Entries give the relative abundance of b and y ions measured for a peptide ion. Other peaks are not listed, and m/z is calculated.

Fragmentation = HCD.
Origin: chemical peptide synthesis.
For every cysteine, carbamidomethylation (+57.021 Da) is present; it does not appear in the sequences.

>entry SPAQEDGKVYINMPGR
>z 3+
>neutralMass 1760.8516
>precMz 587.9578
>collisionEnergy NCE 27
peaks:
175.119;0.05 "y1"
185.092;0.32 "b2"
256.129;0.23 "b3"
329.193;0.43 "y3"
344.184;0.02 "y6++"
384.188;0.16 "b4"
407.190;0.02 "b8++"
425.716;0.07 "y7++"
456.725;0.11 "b9++"
460.234;0.23 "y4"
513.230;0.09 "b5"
538.256;0.14 "b10++"
567.808;0.23 "y10++"
574.277;0.93 "y5"
594.798;0.07 "b11++"
625.322;0.25 "y11++"
628.257;0.09 "b6"
651.820;0.07 "b12++"
687.361;0.45 "y6"
689.843;0.57 "y12++"
717.340;0.02 "b13++"
753.872;0.50 "y13++"
789.391;1.00 "y14++"
813.374;0.20 "b8"
837.917;0.07 "y15++"
850.424;0.57 "y7"
912.442;0.16 "b9"
949.492;0.20 "y8"
1075.505;0.11 "b10"
1249.636;0.05 "y11"